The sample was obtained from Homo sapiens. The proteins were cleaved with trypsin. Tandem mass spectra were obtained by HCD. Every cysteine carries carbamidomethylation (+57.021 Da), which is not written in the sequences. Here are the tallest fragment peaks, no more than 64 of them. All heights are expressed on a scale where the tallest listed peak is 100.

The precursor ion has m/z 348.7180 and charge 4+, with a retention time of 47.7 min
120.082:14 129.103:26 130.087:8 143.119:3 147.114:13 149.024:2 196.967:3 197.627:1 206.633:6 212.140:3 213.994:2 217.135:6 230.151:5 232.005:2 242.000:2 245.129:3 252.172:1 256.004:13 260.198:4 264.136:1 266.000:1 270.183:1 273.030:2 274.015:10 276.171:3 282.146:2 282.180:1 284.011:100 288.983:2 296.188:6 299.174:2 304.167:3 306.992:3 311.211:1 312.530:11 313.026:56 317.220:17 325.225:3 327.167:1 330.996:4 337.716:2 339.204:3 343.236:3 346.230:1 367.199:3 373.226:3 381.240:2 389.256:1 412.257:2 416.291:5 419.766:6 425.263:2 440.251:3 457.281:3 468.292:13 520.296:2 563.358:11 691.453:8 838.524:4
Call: TKLNPFKFVGLK (prob. 99%)
Elemental formula: C68H110N16O15; Precursor error: +6.6 ppm; Organism: Homo sapiens; Measured neutral mass: 1390.843 Da; Residues whose order the peaks leave open: T1-K2
Fragment ions: 129.10 -> y1-18; 317.22 -> y3; 120.08 -> imm(F); 147.11 -> y1; 468.29 -> y8^2; 563.36 -> y5; 312.53 -> y8^3; 130.09 -> y1-17; 691.45 -> y6; 419.77 -> y7^2; 416.29 -> y4; 230.15 -> b2; 838.52 -> y7; 260.20 -> y2; 440.25 -> b4-17; 343.24 -> b3; 325.23 -> b3-18; 373.23 -> int. PFK; 304.17 -> int. FVG; 212.14 -> b2-18; 457.28 -> b4; 520.30 -> int. PFKF; 337.72 -> y6-17^2; 270.18 -> int. VGL; 346.23 -> y6^2; 282.18 -> y5^2